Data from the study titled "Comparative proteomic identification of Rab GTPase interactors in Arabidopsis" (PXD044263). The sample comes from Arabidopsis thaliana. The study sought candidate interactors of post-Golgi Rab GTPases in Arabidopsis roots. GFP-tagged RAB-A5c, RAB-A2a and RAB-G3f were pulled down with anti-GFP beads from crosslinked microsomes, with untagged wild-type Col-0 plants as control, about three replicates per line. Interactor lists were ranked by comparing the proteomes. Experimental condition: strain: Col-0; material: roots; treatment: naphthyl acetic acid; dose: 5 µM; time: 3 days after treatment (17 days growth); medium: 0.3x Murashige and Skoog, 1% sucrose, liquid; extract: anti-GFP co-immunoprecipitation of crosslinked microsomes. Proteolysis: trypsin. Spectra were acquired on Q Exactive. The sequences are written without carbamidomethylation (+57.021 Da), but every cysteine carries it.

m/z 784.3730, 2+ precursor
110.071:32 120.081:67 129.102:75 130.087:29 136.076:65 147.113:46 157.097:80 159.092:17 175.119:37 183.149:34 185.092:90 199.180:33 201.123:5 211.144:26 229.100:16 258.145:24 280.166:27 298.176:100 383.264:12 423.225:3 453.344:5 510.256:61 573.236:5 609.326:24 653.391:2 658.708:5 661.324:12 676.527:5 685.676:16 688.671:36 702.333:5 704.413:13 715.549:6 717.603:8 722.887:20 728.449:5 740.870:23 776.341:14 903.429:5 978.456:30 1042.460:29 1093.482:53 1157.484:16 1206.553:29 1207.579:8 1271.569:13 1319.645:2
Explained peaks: {"120.081": "immonium F", "129.102": "y(1)-H2O", "130.087": "y(1)-NH3", "147.113": "y(1)", "157.097": "a(2)", "183.149": "internal PL-CO", "185.092": "b(2)", "211.144": "internal PL", "258.145": "y(2)-H2O", "280.166": "b(3)-H2O", "298.176": "b(3)", "423.225": "y(3)", "510.256": "y(4)", "609.326": "y(5)", "978.456": "y(9)-CH4SO", "1042.460": "y(9)", "1093.482": "y(10)-CH4SO", "1157.484": "y(10)", "1319.645": "y(12)-CH4SO"}
Proposed sequence: SPLIDGDNM[+15.9949]VSFEK
Chance of being right: 0.99
Mods: oxidation on M9
Mass error: +5.0 ppm
Intensity explained: 64%
Bond coverage: 8 of 13
Observed mass: 1566.731 Da
Order not fixed by the main ion series: S1-P2, G6-M9, F12-E13